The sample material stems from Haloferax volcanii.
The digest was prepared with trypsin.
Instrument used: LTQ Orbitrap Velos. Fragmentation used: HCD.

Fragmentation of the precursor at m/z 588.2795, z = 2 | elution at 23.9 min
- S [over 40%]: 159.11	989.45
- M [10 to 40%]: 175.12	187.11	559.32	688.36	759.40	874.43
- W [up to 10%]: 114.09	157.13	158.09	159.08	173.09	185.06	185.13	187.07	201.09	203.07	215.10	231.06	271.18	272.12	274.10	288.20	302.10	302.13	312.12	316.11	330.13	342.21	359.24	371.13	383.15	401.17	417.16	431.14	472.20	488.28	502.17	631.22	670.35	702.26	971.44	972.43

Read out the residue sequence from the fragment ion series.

Given a precursor m/z of 588.2795 and a charge of 2+, the neutral mass equals 1174.544 Da.

The y-ion series, read from the C-terminus, with a start of 19.018 (water plus a proton):
y1 175.12: +156.10 = R
y2 288.20: +113.08 = L/I
y3 359.24: +71.04 = A
y4 488.28: +129.04 = E
y5 559.32: +71.04 = A
y6 688.36: +129.04 = E
y7 759.40: +71.04 = A
y8 874.43: +115.03 = D
y9 989.45: +115.02 = D
MH+ - last y ion: 186.10 = a gap (could be S + V, in either order)

From a start of one proton (1.007), the b ions read from the N-terminal end:
b2 187.11: +186.10 = a gap (could be S + V, in either order)
b3 302.13: +115.02 = D
b4 417.16: +115.03 = D

The steps fix {186.10}DDAEAEALR, where a mass stands for residues that they leave open. Leu and Ile weigh the same, so both are written L.

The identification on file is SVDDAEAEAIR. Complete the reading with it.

The gap of 186.10 is SV, calculated 186.100.
Whole peptide: calculated 1174.547 Da, measured 1174.544.

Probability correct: 99%
Ions assigned: 175.12 y1; 288.20 y2; 359.24 y3; 488.28 y4; 559.32 y5; 688.36 y6; 759.40 y7; 874.43 y8; 989.45 y9; 187.11 b2; 302.13 b3; 417.16 b4; 158.09 y1-NH3; 271.18 y2-NH3; 342.21 y3-NH3; 670.35 y6-H2O; 971.44 y9-H2O; 972.43 y9-NH3; 159.11 a2; 157.13 internal AI-CO; 159.08 internal DA-CO; 173.09 internal AE-CO; 185.13 internal AI; 187.07 internal DA; 201.09 internal AE; 203.07 internal DD-CO; 215.10 internal VD; 231.06 internal DD; 272.12 internal AEA; 302.10 internal DDA; 316.11 internal DAE; 330.13 internal VDD; 401.17 internal VDDA; 431.14 internal DDAE